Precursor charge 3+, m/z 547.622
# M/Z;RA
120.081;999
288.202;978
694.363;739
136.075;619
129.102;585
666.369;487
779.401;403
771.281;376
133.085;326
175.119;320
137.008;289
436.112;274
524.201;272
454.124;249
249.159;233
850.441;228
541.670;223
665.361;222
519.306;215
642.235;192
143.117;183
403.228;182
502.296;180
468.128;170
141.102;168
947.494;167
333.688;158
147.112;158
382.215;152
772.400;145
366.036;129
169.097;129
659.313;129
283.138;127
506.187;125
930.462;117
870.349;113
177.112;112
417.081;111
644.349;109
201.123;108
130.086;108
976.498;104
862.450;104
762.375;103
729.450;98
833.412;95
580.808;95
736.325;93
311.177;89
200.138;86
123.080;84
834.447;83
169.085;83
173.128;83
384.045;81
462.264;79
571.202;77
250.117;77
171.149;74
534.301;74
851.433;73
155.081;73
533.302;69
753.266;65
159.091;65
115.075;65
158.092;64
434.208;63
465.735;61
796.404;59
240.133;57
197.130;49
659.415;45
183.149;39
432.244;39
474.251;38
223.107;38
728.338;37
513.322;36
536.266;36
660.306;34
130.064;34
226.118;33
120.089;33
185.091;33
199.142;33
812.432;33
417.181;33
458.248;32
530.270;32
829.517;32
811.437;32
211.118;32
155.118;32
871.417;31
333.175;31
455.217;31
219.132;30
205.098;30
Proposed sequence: GRYGLFPANYVDLR [99%]
Modifications: none; Molecular formula: C76H113N21O20; Monoisotopic mass: 1639.8471 Da; Bond coverage: 9 of 13; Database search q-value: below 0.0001; From protein: Src substrate cortactin (CTTN, A0A1D5RDP4); Position in protein: 552-565; Species: Macaca mulatta; Measured neutral mass: 1639.844 Da; Order not fixed by the main ion series: G1-G4, L5-F6
Assignments: imm F (120.08) | imm Y (136.08) | y1-NH3+ (158.09) | y1+ (175.12) | int(PAN) (283.14) | y2+ (288.20) | y3+ (403.23) | b4-NH3+ (417.18) | b4+ (434.21) | y8-NH3++ (465.74) | y8++ (474.25) | y4+ (502.30) | b5-NH3+ (530.27) | y5+ (665.36) | a6+ (666.37) | b6+ (694.36) | y6-NH3+ (762.38) | y6+ (779.40) | y7-NH3+ (833.41) | y7+ (850.44) | b8+ (862.45) | y8-NH3+ (930.46) | y8+ (947.49) | b9+ (976.50)

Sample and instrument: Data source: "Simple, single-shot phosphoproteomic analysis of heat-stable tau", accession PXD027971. Species listed for the study: Macaca mulatta and Rattus norvegicus. Heat-stable (boiled, high salt, beta-mercaptoethanol) brain lysate; DTT or TCEP reduction, iodoacetamide alkylation, trypsin digestion, C18 desalting; total or TiO2-enriched phosphopeptides; nanoAcquity C18 140 min gradient, Q Exactive Plus, top-20 DDA HCD. Conditions of this sample: material: dorsolateral prefrontal cortex; time: 25.3 years of age; age group: aged; extract: heat-stable fraction, total lysate (unenriched). Proteins were proteolysed with trypsin.